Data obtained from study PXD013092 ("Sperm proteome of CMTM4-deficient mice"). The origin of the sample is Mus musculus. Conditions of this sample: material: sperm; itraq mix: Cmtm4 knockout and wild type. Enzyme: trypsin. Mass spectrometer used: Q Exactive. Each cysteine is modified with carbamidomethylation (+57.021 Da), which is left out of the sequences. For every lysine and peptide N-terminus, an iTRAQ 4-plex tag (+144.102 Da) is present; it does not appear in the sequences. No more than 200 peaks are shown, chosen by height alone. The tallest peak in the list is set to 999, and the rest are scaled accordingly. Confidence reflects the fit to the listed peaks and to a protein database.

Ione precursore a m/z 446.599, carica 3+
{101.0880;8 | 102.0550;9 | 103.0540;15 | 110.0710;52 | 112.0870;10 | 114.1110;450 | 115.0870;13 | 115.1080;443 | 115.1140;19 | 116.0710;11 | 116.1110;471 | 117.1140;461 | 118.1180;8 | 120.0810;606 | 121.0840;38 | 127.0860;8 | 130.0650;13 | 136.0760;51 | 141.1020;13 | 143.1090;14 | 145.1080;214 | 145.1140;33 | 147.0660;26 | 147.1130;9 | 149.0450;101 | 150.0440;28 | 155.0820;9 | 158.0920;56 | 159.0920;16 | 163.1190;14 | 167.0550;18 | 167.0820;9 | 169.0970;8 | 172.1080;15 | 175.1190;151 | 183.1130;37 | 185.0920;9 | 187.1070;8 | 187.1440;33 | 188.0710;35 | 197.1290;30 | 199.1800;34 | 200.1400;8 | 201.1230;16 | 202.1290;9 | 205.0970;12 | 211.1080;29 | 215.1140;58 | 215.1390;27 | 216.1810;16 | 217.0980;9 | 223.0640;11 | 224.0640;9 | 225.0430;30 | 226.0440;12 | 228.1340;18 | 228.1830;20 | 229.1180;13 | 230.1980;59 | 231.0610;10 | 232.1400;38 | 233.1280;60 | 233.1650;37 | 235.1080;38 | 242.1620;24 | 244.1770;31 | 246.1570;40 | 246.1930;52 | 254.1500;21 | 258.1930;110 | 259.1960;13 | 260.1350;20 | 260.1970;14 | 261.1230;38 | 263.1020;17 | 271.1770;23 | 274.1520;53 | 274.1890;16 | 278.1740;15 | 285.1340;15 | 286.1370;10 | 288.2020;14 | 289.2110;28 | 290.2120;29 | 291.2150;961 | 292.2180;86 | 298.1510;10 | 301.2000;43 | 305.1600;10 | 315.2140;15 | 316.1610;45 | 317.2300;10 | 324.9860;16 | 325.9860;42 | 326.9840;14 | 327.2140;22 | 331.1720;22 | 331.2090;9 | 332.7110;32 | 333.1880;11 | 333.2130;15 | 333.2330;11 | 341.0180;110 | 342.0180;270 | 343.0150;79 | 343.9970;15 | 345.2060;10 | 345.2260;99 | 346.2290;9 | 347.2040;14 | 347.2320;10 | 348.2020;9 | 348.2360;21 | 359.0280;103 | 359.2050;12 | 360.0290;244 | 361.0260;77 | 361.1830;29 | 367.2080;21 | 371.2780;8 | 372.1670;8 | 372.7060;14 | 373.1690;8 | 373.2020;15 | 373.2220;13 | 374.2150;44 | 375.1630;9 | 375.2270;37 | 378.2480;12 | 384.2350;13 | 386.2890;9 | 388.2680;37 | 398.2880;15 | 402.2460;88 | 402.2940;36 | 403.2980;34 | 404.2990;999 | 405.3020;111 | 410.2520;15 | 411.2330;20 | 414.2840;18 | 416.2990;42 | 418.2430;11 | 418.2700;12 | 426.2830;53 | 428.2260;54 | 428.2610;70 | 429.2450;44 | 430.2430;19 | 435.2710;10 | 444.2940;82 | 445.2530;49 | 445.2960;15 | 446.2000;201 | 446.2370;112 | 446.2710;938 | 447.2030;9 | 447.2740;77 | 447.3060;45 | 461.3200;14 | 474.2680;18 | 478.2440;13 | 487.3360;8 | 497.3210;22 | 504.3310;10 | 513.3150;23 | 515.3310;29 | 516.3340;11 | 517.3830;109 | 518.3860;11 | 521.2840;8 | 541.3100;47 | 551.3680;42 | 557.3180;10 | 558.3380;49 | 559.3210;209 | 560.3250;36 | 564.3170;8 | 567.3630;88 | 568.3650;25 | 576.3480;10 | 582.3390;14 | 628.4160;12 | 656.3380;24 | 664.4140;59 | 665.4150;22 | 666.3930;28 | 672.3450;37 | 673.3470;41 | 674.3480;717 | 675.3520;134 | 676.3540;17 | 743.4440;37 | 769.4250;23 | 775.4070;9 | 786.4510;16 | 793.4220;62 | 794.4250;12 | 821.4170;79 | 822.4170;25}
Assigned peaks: 102.0550 E immonium | 114.1110 tag reporter | 115.1080 tag reporter | 115.1140 tag reporter | 116.1110 tag reporter | 117.1140 tag reporter | 118.1180 tag reporter M+1 | 136.0760 Y immonium | 145.1080 cleaved tag | 230.1980 a1 | 258.1930 b1 | 259.1960 b1 M+1 | 274.1890 y1-NH3 | 291.2150 y1 | 292.2180 y1 M+1 | 317.2300 a2 | 327.2140 b2-H2O | 332.7110 y4++ | 333.2130 y4++ M+1 | 345.2260 b2 | 346.2290 b2 M+1 | 386.2890 y2-H2O | 404.2990 y2 | 405.3020 y2 M+1 | 474.2680 b3 | 567.3630 y3 | 568.3650 y3 M+1 | 664.4140 y4 | 665.4150 y4 M+1
Interpretation: ISESIPYLK
Confidence: 0.90
Elemental formula: C57[13C]6H104N12[15N]2O17; Explained intensity: 38%; Backbone bonds with an ion: 7 of 8; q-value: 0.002; From protein: Aspartyl/asparaginyl beta-hydroxylase (Asph, Q8BSY0); Location: 487-495; Measured neutral mass: 1336.775 Da; Order taken from the database: S4-I5